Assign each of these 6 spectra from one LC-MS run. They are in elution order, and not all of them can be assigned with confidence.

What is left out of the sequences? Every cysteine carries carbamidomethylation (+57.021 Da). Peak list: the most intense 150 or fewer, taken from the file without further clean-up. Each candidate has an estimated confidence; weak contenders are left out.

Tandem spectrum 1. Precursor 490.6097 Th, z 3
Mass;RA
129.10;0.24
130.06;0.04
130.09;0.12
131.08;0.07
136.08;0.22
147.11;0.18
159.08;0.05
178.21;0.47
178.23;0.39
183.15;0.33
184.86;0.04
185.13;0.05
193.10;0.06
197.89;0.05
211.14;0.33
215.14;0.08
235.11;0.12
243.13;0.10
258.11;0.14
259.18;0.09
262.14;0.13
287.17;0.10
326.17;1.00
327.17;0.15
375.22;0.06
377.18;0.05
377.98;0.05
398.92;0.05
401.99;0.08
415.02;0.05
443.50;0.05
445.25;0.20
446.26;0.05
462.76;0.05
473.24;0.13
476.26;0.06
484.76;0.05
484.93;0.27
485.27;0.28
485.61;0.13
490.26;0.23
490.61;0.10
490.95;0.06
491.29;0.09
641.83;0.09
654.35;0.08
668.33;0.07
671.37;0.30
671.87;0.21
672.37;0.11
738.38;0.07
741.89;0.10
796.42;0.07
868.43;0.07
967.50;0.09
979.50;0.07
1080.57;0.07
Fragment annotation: -
Possible identities: not identified

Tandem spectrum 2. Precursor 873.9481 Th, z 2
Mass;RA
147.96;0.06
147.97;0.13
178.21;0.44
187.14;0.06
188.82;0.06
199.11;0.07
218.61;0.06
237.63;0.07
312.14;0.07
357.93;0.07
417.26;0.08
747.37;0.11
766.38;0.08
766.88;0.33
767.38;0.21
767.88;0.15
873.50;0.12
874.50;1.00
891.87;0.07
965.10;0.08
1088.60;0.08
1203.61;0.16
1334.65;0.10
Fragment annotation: -
Possible identities: unassigned

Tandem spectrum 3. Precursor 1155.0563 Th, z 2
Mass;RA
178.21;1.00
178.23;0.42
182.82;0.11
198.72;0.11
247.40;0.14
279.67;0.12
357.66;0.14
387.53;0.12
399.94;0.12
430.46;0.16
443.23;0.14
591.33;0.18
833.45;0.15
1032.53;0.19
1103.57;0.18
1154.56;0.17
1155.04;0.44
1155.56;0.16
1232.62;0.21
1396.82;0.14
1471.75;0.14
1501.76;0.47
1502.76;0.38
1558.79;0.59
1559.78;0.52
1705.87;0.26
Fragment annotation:
y6: 1032.53
y10: 1558.79
y11: 1705.87
Possible identities:
  EKCEGFELHFWRK[GG]ICR - unlikely, 35%
  EK[GG]CEGFELHFWRKICR - unlikely, 25%

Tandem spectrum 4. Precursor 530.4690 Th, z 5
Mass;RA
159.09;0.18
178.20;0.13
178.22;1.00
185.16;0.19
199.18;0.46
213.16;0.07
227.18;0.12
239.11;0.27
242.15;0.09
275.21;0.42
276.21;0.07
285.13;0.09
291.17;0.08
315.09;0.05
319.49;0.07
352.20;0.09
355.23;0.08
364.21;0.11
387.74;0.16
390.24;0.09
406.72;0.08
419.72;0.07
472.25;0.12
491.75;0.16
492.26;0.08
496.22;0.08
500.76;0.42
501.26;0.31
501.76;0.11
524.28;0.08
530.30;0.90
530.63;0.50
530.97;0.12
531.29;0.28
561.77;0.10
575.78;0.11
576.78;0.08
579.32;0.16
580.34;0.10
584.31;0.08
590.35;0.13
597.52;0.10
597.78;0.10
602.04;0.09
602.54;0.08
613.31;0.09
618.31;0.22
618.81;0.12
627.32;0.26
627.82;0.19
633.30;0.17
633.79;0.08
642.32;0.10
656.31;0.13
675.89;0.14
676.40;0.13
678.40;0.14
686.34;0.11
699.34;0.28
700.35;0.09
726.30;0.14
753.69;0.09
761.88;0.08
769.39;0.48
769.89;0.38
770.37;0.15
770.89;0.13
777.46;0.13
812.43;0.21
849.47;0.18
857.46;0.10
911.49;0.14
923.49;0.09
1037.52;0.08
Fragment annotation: -
Possible identities: unidentified

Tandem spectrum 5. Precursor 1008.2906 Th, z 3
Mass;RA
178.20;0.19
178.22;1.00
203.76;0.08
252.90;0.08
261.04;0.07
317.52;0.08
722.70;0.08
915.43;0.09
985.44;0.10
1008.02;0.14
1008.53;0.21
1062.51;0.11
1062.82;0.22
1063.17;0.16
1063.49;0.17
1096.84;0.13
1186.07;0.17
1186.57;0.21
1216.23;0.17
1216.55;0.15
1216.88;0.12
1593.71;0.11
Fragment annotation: -
Possible identities: unidentified

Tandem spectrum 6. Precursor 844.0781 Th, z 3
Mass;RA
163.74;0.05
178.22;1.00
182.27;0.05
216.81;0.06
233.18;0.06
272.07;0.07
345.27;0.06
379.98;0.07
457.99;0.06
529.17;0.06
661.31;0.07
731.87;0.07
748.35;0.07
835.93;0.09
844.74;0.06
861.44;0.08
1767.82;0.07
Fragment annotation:
b2-H2O: 272.07
b4-H2O: 529.17
y5: 661.31
y6: 748.35
y12++: 835.93
y7: 861.44
Possible identities:
  ECQELLSLYQK[GG]YLSEQQEK - possible, 60%

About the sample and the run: The biological source of the sample is Homo sapiens. Recorded for this sample: strain: HEK293T; material: cells; genotype: mysterin RZ finger mutant (H4509A) overexpression; extract: K-ε-GG ubiquitin remnant peptide enrichment. Protease used: trypsin. Run on Orbitrap Fusion Lumos, fragmented with HCD.